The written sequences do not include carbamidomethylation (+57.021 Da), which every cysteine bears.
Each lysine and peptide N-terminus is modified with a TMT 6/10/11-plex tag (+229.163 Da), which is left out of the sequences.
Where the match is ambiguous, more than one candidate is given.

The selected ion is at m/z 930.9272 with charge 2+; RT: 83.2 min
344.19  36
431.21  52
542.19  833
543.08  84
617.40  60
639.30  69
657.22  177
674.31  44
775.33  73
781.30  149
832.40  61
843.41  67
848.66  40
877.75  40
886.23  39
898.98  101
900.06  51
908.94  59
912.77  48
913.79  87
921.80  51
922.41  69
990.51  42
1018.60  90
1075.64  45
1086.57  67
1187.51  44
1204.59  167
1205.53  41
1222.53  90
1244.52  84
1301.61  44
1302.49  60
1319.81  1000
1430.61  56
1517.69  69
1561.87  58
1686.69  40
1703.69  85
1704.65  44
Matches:
1) NSWGTGWGEN(+0.98)GYFR [99%]
Monoisotopic mass: 1859.8430 Da
Precursor error: -1.7 ppm
Backbone bonds with an ion: 11 of 13
Protein match: Dipeptidyl peptidase 1 (CTSC, P53634)
Residues: 427-440
Precursor neutral mass: 1859.840 Da
Order taken from the database: G11-F13
Fragment matches: y4 (542.19), y5 (657.22), y7 (843.41), y9 (1086.57), y11 (1244.52), y12 (1430.61), y13 (1517.69), b1 (344.19), b2 (431.21), b3 (617.40), b4 (674.31), b5 (775.33), b6 (832.40), b7 (1018.60), b8 (1075.64), b9 (1204.59), b10 (1319.81), b13 (1686.69), y5-H2O (639.30), b10-H2O (1301.61), b10-NH3 (1302.49), a7 (990.51), y4 isotope (543.08), b9 isotope (1205.53)

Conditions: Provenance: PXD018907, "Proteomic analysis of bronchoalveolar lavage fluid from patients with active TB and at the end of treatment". Sampled organism(s): Homo sapiens. The peptides result from digestion with trypsin. Setup: Orbitrap Fusion Lumos, CID. The fragment scans are low resolution (about ±0.5 m/z).